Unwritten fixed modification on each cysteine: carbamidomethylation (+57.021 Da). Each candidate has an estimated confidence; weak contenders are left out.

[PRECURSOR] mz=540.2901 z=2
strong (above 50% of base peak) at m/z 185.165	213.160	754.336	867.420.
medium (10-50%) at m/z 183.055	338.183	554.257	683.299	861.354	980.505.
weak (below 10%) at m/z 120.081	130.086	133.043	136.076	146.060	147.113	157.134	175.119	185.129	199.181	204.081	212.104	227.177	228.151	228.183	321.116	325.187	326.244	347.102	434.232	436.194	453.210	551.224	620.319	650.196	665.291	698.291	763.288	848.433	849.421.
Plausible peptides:
1. VLLAETDYR | near certain
Molecular formula: C48H78N12O16
Calculated monoisotopic mass: 1078.5659 Da
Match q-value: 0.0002
Organism: Equus caballus
Residues whose order the peaks leave open: none
Assignments: 175.119 (y1); 338.183 (y2); 453.210 (y3); 554.257 (y4); 683.299 (y5); 754.336 (y6); 867.420 (y7); 980.505 (y8); 213.160 (b2); 326.244 (b3); 665.291 (y5-18); 185.165 (a2); 157.134 (internal LA-28); 185.129 (internal LA); 199.181 (internal LL-28); 227.177 (internal LL); 136.076 (Imm-Y)

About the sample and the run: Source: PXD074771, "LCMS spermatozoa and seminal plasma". The biological source of the sample is Equus caballus. Conditions of this sample: material: spermatozoa (semen pellet). The protease used was trypsin. These are HCD spectra acquired on Q Exactive HF.